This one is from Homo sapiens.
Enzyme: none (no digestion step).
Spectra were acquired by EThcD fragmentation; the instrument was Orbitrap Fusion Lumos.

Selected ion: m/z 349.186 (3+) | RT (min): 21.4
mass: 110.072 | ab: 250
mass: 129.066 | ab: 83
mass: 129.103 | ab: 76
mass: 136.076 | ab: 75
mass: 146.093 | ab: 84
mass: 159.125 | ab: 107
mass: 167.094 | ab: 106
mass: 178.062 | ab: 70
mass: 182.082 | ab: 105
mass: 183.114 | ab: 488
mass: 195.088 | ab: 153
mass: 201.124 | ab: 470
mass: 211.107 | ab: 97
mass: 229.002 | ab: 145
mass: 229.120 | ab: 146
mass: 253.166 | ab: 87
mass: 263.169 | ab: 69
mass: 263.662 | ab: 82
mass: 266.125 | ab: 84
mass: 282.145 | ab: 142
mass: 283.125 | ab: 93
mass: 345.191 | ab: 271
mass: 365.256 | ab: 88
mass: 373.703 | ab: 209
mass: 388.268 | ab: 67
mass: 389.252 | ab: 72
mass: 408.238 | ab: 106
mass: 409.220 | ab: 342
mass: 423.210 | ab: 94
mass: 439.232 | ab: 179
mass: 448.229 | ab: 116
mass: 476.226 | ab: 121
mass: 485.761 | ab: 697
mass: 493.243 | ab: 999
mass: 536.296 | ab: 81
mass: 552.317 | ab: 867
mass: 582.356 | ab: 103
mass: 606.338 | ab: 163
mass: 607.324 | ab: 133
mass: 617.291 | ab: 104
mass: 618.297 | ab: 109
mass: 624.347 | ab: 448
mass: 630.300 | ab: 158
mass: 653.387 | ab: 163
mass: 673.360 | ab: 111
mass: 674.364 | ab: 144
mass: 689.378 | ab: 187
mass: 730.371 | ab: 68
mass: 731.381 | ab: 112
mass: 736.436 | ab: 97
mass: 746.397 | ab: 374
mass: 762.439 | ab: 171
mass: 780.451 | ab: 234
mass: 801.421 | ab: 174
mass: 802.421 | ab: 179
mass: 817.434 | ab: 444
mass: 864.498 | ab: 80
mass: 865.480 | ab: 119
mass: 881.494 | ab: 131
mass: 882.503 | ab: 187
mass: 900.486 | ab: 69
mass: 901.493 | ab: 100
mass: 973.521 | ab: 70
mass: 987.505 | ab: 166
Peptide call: EVAGHLRTY
Posterior probability: 99%
Close rivals: none
PTMs: none
Elemental formula: C46H72N14O14
Share of listed intensity explained: 57%
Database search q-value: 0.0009
Protein: Nuclear pore membrane glycoprotein 210 (NUP210, Q8TEM1)
Protein's organism: Homo sapiens
Measured neutral mass: 1044.536 Da
Stretches of unproven order: none
Peaks accounted for:
110.072 → imm H
129.066 → int AG
136.076 → imm Y
167.094 → int GH-CO
182.082 → y1
195.088 → int GH
201.124 → a2
211.107 → b2-H2O
229.120 → b2
266.125 → int AGH
282.145 → b3-H2O
283.125 → y2
345.191 → y5++
373.703 → y6++
409.220 → y7++
423.210 → z3
439.232 → y3
476.226 → b5-H2O
536.296 → z4
552.317 → y4
607.324 → b6
624.347 → c6
673.360 → z5
674.364 → z5+H
689.378 → y5
730.371 → z6
746.397 → y6
780.451 → c7
801.421 → z7
802.421 → z7+H
817.434 → y7
881.494 → c8
900.486 → z8
901.493 → z8+H